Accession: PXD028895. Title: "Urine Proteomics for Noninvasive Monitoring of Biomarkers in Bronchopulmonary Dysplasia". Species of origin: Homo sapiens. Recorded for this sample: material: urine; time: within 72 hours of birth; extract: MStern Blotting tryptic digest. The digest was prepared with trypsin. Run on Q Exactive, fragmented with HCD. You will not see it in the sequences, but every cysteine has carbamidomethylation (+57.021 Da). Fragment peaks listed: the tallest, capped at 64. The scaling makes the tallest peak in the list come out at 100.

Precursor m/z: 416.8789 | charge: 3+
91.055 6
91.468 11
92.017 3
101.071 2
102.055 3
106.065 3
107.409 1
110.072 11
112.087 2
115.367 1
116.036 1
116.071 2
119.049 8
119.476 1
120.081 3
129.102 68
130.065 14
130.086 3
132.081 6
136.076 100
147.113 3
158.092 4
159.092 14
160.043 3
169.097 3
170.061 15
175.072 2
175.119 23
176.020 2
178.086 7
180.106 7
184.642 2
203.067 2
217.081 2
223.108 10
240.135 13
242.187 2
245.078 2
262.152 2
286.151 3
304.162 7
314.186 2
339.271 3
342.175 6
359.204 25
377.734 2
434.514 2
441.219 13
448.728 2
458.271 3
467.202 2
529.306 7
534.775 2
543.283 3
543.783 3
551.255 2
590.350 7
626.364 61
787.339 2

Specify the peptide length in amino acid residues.
11 residues.

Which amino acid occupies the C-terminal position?
It is arginine (R).

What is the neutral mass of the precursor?
The calculation (m/z − 1.00728) × 3 returns 1247.615 Da.

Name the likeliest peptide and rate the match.
YSDEKPAVPSR
Estimated probability: 99%

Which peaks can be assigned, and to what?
{"y1+": 175.119, "y2+": 262.152, "y3+": 359.204, "y3++": 180.106, "y4+": 458.271, "y5+": 529.306, "y6+": 626.364, "y7++": 377.734, "y10++": 543.283, "y1-NH3+": 158.092, "y3-NH3+": 342.175, "y10-NH3++": 534.775, "a2+": 223.108, "internal-PA": 169.097, "internal-SD-CO": 175.072, "internal-SD": 203.067, "internal-DE-CO": 217.081, "internal-DE": 245.078, "E immonium": 102.055, "R-NH3 immonium": 112.087, "Y immonium": 136.076, "y10++ iso1": 543.783}

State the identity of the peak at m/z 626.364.
The ion observed at m/z 626.364 is y6+. It represents the last 6 residues (PAVPSR), charge 1+.

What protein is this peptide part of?
Layilin (LAYN, Q6UX15), residues 186 to 196.

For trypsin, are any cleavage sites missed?
None were missed.

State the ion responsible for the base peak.
For m/z 136.076, the assignment is Y immonium: the immonium ion of tyrosine.